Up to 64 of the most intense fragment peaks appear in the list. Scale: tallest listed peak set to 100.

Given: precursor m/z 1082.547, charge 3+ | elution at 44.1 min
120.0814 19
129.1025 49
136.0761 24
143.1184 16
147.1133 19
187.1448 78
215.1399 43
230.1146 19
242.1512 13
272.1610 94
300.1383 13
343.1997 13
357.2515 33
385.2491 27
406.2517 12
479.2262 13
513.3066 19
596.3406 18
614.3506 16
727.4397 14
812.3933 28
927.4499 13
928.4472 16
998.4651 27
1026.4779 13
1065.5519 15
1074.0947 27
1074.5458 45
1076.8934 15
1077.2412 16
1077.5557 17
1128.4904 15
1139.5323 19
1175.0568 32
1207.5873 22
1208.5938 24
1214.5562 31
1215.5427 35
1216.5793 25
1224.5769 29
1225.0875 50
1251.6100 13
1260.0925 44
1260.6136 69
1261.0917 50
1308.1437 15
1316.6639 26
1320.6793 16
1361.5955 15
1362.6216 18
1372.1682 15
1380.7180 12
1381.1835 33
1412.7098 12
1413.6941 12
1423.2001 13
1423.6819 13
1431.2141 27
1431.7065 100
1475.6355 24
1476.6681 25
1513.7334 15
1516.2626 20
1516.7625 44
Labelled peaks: y1 147.1133, y3 406.2517, y6 812.3933, y8 998.4651, y10 1214.5562, y11 1361.5955, y12 1475.6355, y19^2 1139.5323, y20^2 1175.0568, y21^2 1224.5769, y22^2 1260.0925, y25^2 1431.2141, y27^2 1516.2626, b2 215.1399, b3 272.1610, b4 385.2491, b6 614.3506, b7 727.4397, y1-H2O 129.1025, y23-NH3^2 1308.1437, y24-NH3^2 1372.1682, b6-H2O 596.3406, b23-H2O^2 1208.5938, a2 187.1448, a4 357.2515, internal-TQ 230.1146, internal-QL 242.1512, internal-ITQ 343.1997, immonium F 120.0814, immonium Y 136.0761, y21^2+i 1225.0875, y27^2+i 1516.7625
Interpretation: TLGITQLAVAIN[+0.9840]KMDTVNFSEADYNEMKK, favoured, 75%; else TLGITQLAVAINKMDTVN[+0.9840]FSEADYNEMKK, outside chance, 15%
Localization is not certain.
Organism: Methanococcus maripaludis
Neutral mass: 3244.619 Da

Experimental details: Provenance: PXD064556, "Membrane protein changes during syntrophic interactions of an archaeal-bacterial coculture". Species in the dataset: Nitratidesulfovibrio vulgaris str. Hildenborough and Methanococcus maripaludis S2. Recorded for this sample: treatment: monoculture; material: whole cells; medium: CCMA medium, anaerobic, 37 °C; time: stationary phase. Proteins were subjected to digestion with trypsin. MS2 spectra: HCD, acquired on Orbitrap Exploris 480.